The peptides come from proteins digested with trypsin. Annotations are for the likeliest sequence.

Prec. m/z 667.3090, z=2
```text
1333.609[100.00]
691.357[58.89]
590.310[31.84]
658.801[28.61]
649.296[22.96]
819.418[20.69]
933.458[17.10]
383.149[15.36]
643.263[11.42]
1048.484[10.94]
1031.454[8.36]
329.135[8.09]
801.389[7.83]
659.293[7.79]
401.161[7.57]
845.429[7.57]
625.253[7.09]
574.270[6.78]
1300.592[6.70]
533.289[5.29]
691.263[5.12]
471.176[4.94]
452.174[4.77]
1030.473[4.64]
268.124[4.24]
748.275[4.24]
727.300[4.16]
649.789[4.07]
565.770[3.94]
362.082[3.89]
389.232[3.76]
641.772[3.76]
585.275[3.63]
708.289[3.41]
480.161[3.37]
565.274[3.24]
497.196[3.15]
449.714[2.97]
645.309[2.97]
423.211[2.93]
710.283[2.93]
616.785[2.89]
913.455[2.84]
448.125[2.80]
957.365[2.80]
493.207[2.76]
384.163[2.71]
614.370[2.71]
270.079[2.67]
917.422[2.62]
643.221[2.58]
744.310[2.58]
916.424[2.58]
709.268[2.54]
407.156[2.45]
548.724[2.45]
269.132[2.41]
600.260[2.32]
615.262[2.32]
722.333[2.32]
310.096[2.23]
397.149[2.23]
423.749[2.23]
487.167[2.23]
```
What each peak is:
- 389.232: y_3+
- 533.289: y_5+
- 590.310: y_6+
- 691.357: y_7+
- 819.418: y_8+
- 933.458: y_9+
- 1048.484: y_10+
- 401.161: b_4+
- 643.263: b_6+
- 744.310: b_7+
- 916.424: y_9-NH3+
- 1030.473: y_10-H2O+
- 1031.454: y_10-NH3+
- 565.274: y_11-H2O++
- 565.770: y_11-NH3++
- 268.124: b_3-H2O+
- 383.149: b_4-H2O+
- 497.196: b_5-H2O+
- 625.253: b_6-H2O+
- 658.801: p-NH3++
- 1333.609: p+
- 917.422: y_9-NH3+ 13C
Rank 1: EGVDNQTGGSIEK [almost certain, 99%]
PTMs: none
Formula: C53H88N16O24
Monoisotopic mass: 1332.6157 Da
Share of listed intensity explained: 67%
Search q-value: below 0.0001
Observed mass: 1332.603 Da
Order taken from the database: E1-V3, G9-S10, I11-K13